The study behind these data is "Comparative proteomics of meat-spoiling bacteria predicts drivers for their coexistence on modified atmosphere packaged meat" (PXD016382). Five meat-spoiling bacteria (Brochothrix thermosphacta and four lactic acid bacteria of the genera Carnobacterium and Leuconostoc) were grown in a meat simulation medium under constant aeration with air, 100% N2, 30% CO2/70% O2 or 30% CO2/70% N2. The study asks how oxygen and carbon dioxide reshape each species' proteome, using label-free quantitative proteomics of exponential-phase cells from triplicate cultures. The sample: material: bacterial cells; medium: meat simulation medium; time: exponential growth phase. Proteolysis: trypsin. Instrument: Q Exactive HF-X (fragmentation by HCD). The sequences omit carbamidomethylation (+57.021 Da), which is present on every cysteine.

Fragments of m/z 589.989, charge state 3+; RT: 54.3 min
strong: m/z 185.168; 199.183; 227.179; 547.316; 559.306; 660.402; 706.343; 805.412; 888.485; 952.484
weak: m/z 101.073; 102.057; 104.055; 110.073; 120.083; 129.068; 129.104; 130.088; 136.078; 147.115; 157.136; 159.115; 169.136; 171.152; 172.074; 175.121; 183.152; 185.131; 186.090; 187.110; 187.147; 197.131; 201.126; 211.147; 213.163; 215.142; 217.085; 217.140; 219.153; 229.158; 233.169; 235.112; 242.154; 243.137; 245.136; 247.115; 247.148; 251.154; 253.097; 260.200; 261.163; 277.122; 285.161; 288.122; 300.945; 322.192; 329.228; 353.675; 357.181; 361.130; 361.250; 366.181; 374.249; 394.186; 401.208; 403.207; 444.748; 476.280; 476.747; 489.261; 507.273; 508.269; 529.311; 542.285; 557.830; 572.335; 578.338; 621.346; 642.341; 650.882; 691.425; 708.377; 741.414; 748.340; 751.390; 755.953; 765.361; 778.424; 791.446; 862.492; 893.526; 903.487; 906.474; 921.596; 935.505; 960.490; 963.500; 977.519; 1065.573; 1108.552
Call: LVLHDINGDMLADTLK
Certainty: 0.99
Mods: none; Formula: C77H130N20O25S; Calculated monoisotopic mass: 1766.9237 Da; Precursor neutral mass: 1766.945 Da; Order taken from the database: L1-V2, L3-D5
Fragment matches:
- 104.055: Imm-M
- 110.073: Imm-H
- 129.104: y1-H2O
- 130.088: y1-NH3
- 147.115: y1
- 185.168: a2
- 213.163: b2
- 260.200: y2
- 285.161: ING internal
- 288.122: ADT internal
- 322.192: y6-NH3²⁺
- 361.250: y3
- 366.181: LHD internal
- 401.208: LADT internal
- 476.280: y4
- 489.261: b9²⁺
- 529.311: y5-H2O
- 547.316: y5
- 578.338: b5
- 660.402: y6
- 691.425: b6
- 791.446: y7
- 862.492: b8
- 906.474: y8
- 960.490: b9-NH3
- 963.500: y9
- 977.519: b9
- 1108.552: b10